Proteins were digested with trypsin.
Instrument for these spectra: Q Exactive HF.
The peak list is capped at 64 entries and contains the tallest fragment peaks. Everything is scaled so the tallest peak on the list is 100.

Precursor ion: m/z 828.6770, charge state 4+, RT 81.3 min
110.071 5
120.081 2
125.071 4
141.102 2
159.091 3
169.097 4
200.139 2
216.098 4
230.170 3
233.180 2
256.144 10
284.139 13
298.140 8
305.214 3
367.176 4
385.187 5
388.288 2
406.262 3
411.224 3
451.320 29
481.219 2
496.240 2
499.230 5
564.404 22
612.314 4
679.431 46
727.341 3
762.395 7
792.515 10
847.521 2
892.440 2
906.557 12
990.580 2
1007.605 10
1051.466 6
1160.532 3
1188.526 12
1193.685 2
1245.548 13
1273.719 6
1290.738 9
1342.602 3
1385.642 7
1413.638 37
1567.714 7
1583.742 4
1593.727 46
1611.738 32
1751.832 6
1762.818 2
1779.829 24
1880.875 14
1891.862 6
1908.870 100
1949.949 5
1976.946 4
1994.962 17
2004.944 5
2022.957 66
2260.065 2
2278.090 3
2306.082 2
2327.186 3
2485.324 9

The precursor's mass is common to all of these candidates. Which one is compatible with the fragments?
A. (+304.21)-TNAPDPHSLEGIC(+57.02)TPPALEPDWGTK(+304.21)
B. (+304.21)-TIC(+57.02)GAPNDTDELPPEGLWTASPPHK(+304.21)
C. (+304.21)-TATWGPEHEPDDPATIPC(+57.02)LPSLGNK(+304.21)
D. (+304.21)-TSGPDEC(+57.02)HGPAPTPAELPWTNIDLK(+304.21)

Candidate D.

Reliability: confident, 99%
Assignments:
m/z 451.320: y1 +K(+304.21)
m/z 564.404: y2 +L
m/z 679.431: y3 +D
m/z 792.515: y4 +I
m/z 906.557: y5 +N
m/z 1007.605: y6 +T
m/z 1193.685: y7 +W
m/z 1290.738: y8 +P
m/z 406.262: b1 +(+304.21)-T
m/z 762.395: b5
m/z 1051.466: b7 +EC(+57.02)
m/z 1188.526: b8 +H
m/z 1245.548: b9 +G
m/z 1342.602: b10 +P
m/z 1413.638: b11 +A
m/z 1611.738: b13 +PT
m/z 1779.829: b15 +PA
m/z 1908.870: b16 +E
m/z 990.580: y6-NH3
m/z 1273.719: y8-NH3
m/z 1593.727: b13-H2O
m/z 1160.532: a8
m/z 1385.642: a11
m/z 1583.742: a13
m/z 1751.832: a15
m/z 1880.875: a16
m/z 141.102: int. PA-CO
m/z 169.097: int. PA
m/z 216.098: int. TN
m/z 256.144: int. PW-CO
m/z 284.139: int. PW
m/z 298.140: int. PAE
m/z 367.176: int. PWT-H2O
m/z 385.187: int. PWT
m/z 411.224: int. PAEL
m/z 496.240: int. PTPAE
m/z 499.230: int. PWTN
m/z 612.314: int. PWTNI
m/z 727.341: int. PWTNID
m/z 110.071: Imm-H
m/z 159.091: Imm-W
m/z 305.214: tag ion